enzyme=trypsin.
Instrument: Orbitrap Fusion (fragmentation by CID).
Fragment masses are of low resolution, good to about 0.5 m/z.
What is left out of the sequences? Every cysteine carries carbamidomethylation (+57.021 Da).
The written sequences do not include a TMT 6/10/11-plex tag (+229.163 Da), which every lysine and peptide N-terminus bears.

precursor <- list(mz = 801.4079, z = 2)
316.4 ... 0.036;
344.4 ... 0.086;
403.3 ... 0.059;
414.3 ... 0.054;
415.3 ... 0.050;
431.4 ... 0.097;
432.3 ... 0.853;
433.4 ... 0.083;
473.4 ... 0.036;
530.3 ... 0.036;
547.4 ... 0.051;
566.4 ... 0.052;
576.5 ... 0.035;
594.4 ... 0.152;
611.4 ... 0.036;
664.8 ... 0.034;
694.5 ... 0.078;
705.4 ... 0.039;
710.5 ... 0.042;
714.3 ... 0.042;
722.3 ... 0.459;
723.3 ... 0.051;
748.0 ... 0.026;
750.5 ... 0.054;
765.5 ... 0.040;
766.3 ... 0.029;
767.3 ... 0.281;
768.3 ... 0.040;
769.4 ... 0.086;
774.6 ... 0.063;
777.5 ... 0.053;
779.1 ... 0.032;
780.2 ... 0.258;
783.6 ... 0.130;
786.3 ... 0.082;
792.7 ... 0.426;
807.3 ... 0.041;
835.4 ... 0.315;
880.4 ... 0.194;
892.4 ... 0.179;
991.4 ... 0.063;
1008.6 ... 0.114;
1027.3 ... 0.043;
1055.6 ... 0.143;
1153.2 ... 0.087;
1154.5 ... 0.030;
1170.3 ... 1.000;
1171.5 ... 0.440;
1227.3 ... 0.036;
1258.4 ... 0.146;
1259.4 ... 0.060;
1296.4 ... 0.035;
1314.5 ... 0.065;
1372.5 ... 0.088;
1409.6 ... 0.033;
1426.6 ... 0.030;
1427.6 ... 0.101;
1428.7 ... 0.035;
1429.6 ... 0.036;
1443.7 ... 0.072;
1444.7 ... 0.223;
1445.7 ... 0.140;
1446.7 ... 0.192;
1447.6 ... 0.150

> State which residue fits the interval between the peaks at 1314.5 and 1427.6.
The spacing comes out at 113.1. That corresponds to leucine or isoleucine (L/I), residue mass 113.1.

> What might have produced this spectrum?
NSYQIGYDGSLR (almost certain, 99%)

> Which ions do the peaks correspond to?
ion	m/z
y4	432.3
y5	547.4
y6	710.5
y7	767.3
y8	880.4
y9	1008.6
y10	1171.5
y11	1258.4
b1	344.4
b2	431.4
b3	594.4
b4	722.3
b5	835.4
b6	892.4
b7	1055.6
b8	1170.3
b10	1314.5
b11	1427.6
y5-17	530.3
y7-17	750.5
y9-17	991.4
b4-17	705.4
b11-18	1409.6
a1	316.4
a2	403.3
a3	566.4
a4	694.5
a5	807.3
p-18^2+	792.7
y4 13C	433.4
b4 13C	723.3
y7 13C	768.3
y11 13C	1259.4
b11 13C	1428.7

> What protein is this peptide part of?
Teneurin-3 (TENM3, Q9P273), residues 1694 to 1705.

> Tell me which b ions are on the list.
b1, b2, b3, b4, b5, b6, b7, b8, b10 and b11.

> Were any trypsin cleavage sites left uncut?
Zero.